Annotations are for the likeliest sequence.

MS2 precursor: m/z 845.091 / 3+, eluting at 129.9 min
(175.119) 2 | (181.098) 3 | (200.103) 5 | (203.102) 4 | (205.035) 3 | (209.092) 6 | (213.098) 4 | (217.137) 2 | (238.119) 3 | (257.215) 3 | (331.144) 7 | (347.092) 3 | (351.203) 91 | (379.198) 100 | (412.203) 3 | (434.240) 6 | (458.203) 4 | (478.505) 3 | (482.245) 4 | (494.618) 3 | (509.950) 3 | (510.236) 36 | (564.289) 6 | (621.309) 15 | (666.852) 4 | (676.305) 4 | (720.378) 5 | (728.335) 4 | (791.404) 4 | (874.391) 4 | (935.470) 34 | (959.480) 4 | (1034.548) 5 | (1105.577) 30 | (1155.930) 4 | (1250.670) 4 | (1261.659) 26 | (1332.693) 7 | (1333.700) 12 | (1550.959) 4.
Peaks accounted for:
m/z 200.103: int(AQ)
m/z 203.102: int(TT)
m/z 209.092: b2-NH3
m/z 213.098: y2
m/z 331.144: int(MAQ)
m/z 379.198: b4-NH3
m/z 510.236: b5-NH3
m/z 564.289: y5
m/z 621.309: y6
m/z 666.852: y15(2+)
m/z 720.378: y7
m/z 791.404: y8
m/z 935.470: y10
m/z 959.480: y21-H2O(2+)
m/z 1034.548: y11
m/z 1105.577: y12
m/z 1261.659: y14
m/z 1332.693: y15
Suggested sequence: QPGLMAQMATTAAGVAVGSAVGHTLGH [90%]
Share of listed intensity explained: 63%; Taxon: Homo sapiens

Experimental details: The material is from Homo sapiens. Sample details: material: cultured cells; fraction: HILIC fraction 8. Fragmentation: HCD.